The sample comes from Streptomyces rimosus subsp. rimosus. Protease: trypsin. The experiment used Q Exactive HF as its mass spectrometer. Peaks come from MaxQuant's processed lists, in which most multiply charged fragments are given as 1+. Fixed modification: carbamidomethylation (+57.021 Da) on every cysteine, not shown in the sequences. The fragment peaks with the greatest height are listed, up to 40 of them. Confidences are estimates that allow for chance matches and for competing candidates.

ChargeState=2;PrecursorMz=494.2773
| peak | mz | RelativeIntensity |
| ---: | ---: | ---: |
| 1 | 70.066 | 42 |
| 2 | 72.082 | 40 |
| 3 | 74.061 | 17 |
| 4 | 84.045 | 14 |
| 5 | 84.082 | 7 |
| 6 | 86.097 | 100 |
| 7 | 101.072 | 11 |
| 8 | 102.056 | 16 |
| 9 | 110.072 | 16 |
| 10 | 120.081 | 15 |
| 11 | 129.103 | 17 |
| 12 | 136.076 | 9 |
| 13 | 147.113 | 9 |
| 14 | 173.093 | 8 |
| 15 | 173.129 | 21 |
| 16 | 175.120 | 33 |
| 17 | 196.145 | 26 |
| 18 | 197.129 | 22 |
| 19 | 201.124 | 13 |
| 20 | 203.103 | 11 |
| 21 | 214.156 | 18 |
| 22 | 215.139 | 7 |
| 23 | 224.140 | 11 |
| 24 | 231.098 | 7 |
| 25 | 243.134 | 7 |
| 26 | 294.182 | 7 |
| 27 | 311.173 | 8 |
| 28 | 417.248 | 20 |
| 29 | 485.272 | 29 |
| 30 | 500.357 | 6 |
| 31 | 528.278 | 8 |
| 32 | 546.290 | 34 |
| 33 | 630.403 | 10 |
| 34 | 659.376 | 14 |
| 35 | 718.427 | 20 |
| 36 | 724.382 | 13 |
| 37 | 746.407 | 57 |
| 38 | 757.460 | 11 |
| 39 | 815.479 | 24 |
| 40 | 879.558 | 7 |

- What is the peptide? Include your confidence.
  QLSLELER (0.99)

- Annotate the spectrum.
  175.12 [y1 +R] | 417.25 [y3 +LE] | 546.29 [y4 +E] | 659.38 [y5 +L] | 746.41 [y6 +S] | 528.28 [y4-H2O] | 224.14 [b2-H2O] | 311.17 [b3-H2O] | 101.07 [a1] | 214.16 [a2] | 485.27 [prec-H2O++] | 173.13 [internal LS-CO] | 201.12 [internal LS] | 215.14 [internal LE-CO] | 243.13 [internal LE] | 84.05 [immonium E-H2O] | 86.10 [immonium L/I] | 102.06 [immonium E]

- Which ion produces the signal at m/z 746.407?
  The peak at m/z 746.407 is y6: the last 6 residues (SLELER), charge 1+.

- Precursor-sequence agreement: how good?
  Theory gives m/z 494.2771; the error is then +0.4 ppm.

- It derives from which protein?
  ATP-dependent 6-phosphofructokinase (pfkA2, A0ABY3ZCT0), residues 252 to 259.